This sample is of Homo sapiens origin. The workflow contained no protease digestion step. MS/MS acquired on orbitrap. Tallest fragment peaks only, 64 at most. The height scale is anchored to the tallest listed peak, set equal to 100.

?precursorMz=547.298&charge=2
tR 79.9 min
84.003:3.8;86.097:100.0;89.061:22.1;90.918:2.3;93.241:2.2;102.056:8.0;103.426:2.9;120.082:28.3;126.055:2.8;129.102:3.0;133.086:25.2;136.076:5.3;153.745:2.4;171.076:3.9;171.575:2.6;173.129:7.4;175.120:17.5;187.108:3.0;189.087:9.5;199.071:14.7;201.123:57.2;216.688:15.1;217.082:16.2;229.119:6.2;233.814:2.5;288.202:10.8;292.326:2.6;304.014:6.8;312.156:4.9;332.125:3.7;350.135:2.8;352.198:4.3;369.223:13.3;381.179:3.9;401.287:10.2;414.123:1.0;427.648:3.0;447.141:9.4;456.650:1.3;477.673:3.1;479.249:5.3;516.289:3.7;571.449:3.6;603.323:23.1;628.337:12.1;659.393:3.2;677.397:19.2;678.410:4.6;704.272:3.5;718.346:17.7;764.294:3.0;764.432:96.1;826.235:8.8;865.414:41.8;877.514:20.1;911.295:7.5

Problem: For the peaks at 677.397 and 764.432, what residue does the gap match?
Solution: A difference of 87.035 is observed; it matches serine (S), residue mass 87.032.

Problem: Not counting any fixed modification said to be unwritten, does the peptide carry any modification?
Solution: Nope.

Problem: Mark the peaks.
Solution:
* 175.120 = y1 +R
* 288.202 = y2 +L
* 401.287 = y3 +I
* 677.397 = y5 +EF
* 764.432 = y6 +S
* 877.514 = y7 +I
* 217.082 = b2 +ES
* 659.393 = y5-H2O
* 199.071 = b2-H2O
* 312.156 = b3-H2O
* 102.056 = a1
* 189.087 = a2
* 173.129 = int SI-CO
* 201.123 = int SI
* 86.097 = immonium L/I
* 120.082 = immonium F

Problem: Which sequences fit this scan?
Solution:
- ESISEFILR	near certain, 99%

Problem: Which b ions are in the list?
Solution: b2.

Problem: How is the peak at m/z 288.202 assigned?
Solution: That's y2 at m/z 288.202, in other words the last 2 residues (LR), charge 1+.